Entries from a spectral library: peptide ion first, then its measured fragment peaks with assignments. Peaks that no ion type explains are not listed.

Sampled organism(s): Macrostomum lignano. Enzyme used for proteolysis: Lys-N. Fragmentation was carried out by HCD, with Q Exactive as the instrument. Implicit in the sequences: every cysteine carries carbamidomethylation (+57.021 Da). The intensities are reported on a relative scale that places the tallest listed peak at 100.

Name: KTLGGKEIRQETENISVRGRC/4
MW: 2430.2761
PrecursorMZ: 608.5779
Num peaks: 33
101.072 3 imm(Q)
101.108 7 a1
186.124 4 int. GK
187.144 21 int. TL-CO
197.129 3 int. TL-H2O
212.140 6 b2-H2O
213.124 6 b2-NH3
215.139 5 int. TL
230.150 6 b2
481.254 14 y8(2+)
523.019 4 y18(4+)
523.271 3 y18(4+) isotope
551.290 6 y19(4+)
551.542 5 y19(4+) isotope
573.297 27 y14(3+)
576.552 3 y20(4+)
576.804 6 y20(4+) isotope
596.300 6 y10(2+)
604.074 9 parent-H2O(4+)
604.323 22 parent-NH3(4+)
604.572 21 parent-NH3(4+) isotope
616.312 3 y15(3+)
630.314 3 y5-NH3
659.010 3 y16(3+)
678.017 10 y17(3+)
696.408 3 b7-H2O
697.025 63 y18(3+)
717.347 10 y6-NH3
724.850 4 y12(2+)
734.719 88 y19(3+)
768.402 100 y20(3+)
850.930 3 y14-NH3(2+)
1036.525 3 y18-NH3(2+)
Match confidence: 99%